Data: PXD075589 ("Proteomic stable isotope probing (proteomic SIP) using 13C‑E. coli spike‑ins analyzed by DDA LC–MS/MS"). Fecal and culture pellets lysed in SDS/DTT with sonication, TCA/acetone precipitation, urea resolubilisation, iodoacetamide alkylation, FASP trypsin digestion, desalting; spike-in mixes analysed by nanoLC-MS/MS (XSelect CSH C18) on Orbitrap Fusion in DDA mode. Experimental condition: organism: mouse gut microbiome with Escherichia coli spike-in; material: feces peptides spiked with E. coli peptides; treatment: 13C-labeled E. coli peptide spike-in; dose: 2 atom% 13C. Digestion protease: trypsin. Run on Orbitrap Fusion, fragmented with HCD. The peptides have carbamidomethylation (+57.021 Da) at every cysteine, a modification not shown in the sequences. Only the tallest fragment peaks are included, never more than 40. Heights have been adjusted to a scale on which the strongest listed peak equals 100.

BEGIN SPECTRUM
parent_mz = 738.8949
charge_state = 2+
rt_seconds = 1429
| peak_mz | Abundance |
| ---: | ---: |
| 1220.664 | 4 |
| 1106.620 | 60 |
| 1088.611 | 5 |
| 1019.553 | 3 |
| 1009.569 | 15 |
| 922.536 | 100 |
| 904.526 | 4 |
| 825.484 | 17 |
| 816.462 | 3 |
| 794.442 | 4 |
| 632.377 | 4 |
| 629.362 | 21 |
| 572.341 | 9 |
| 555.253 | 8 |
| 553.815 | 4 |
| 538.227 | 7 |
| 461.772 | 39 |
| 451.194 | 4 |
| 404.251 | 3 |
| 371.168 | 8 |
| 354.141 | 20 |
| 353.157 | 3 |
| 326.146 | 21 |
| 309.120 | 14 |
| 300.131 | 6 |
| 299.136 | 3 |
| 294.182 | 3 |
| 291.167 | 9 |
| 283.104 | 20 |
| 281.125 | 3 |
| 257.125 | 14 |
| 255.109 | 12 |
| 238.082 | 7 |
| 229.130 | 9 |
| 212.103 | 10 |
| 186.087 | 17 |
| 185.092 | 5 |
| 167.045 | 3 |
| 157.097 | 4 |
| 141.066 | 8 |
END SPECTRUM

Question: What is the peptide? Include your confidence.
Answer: GGAANPSPPVGPALGSK (prob. 0.99)

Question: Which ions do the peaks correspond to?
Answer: {"internal VG": 157.097, "internal PS": 185.092, "b3": 186.087, "internal NP": 212.103, "a4": 229.130, "b4": 257.125, "internal NPS-H2O": 281.125, "y3": 291.167, "internal PPV": 294.182, "internal NPS": 299.136, "b5-H2O": 353.157, "b5-NH3": 354.141, "b5": 371.168, "y4": 404.251, "b6-NH3": 451.194, "y10++": 461.772, "b7-NH3": 538.227, "y12++": 553.815, "b7": 555.253, "y6": 572.341, "y7": 629.362, "y9": 825.484, "y10-H2O": 904.526, "y10": 922.536, "y11": 1009.569, "y12-H2O": 1088.611, "y12": 1106.620, "y13": 1220.664}

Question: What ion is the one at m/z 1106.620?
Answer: You are looking at y12 at m/z 1106.620, which corresponds to the last 12 residues (PSPPVGPALGSK), charge 1+.

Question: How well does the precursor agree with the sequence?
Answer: The theoretical value, m/z 738.8939, yields a relative error of +1.4 ppm.

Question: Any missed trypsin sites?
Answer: None were missed.